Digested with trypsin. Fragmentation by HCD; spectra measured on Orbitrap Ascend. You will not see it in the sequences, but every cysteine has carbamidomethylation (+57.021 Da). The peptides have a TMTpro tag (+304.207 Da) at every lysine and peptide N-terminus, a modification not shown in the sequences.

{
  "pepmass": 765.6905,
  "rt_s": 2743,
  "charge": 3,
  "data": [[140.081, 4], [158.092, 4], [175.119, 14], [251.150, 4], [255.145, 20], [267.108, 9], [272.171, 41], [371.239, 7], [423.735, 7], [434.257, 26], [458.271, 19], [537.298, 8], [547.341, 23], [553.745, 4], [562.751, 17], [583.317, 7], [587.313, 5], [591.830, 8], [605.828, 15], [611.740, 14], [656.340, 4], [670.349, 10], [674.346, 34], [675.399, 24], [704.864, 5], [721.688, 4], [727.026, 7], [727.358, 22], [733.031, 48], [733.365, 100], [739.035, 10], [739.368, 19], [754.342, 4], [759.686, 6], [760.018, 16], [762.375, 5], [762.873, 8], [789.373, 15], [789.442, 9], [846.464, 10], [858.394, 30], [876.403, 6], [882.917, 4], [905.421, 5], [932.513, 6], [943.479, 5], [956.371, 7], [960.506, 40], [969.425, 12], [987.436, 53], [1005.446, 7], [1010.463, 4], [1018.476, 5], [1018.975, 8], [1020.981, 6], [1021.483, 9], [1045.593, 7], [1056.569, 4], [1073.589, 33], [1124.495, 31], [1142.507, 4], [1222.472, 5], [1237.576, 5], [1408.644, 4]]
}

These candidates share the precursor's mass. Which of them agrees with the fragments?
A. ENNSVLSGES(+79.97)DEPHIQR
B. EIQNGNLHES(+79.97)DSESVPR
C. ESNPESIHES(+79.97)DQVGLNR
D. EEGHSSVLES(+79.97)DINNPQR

The answer is B. b and y ions with a match: 2 for A, 19 for B, 2 for C and 2 for D.

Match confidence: 99%
Ion assignments:
158.09,y1-NH3
175.12,y1
251.15,int(LH)
255.15,y2-NH3
267.11,int(HE)
272.17,y2
371.24,y3
434.26,b1
458.27,y4
547.34,b2
562.75,y10-H3PO4++
587.31,y5
605.83,b8++
611.74,y10++
656.34,y6-H2O
670.35,b9++
674.35,y6
675.40,b3
704.86,b10-H3PO4++
733.03,prec-H3PO4+++
733.37,prec-H3PO4+++ isotope
759.69,prec-H2O+++
760.02,prec-NH3+++
762.38,b11-H3PO4++
762.87,b11-H3PO4++ isotope
789.37,y7
789.44,b4
846.46,b5
858.39,y8-H3PO4
932.51,a6
943.48,b6-NH3
956.37,y8
960.51,b6
987.44,y9-H3PO4
1045.59,a7
1056.57,b7-NH3
1073.59,b7
1124.50,y10-H3PO4
1222.47,y10
1237.58,y11-H3PO4
1408.64,y13-H3PO4